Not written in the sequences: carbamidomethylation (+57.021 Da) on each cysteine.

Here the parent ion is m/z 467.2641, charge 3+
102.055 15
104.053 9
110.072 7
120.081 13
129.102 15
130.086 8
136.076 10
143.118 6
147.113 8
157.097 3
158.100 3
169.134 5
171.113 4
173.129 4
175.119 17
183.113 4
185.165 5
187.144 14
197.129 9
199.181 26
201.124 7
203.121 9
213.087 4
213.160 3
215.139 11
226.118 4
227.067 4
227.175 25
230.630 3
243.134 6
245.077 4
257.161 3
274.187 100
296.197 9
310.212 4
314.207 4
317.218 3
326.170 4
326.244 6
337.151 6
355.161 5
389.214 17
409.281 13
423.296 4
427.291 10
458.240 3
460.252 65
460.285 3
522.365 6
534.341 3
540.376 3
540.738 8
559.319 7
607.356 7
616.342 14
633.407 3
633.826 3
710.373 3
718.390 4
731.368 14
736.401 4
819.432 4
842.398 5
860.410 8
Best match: ILVTIEDGVADVR (0.99)
Molecular formula: C61H106N16O21
Calculated mass: 1398.7718 Da
Intensity explained: 76%
Protein's organism: Cupriavidus necator
Precursor neutral mass: 1398.770 Da
Residues whose order the peaks leave open: none
Peak labels:
ion	m/z
immonium E	102.055
internal GV-CO	129.102
internal VA-CO	143.118
internal GV	157.097
internal VA	171.113
internal VT-CO	173.129
y1	175.119
internal VT-H2O	183.113
internal LV-CO	185.165
internal TI-CO	187.144
internal TI-H2O	197.129
a2	199.181
internal VT	201.124
internal LV	213.160
internal TI	215.139
internal ED-H2O	227.067
b2	227.175
y4++	230.630
internal IE	243.134
internal ED	245.077
y2-NH3	257.161
y2	274.187
internal LVT-H2O	296.197
internal LVT	314.207
b3	326.244
y3	389.214
b4-H2O	409.281
b4	427.291
y4	460.252
b5-H2O	522.365
b5	540.376
y5	559.319
y6	616.342
y7	731.368
y8-H2O	842.398
y8	860.410

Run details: The sample under study is from Cupriavidus necator H16. Conditions of this sample: strain: H16 (DSM 428); genome: GCA_000009285.2; material: whole cells; setting: chemostat steady state; medium: minimal medium, ammonium limitation (fructose carbon source); dilution rate: 0.20 per hour. Digestion: trypsin. Note that the data were acquired on Q Exactive HF with HCD fragmentation.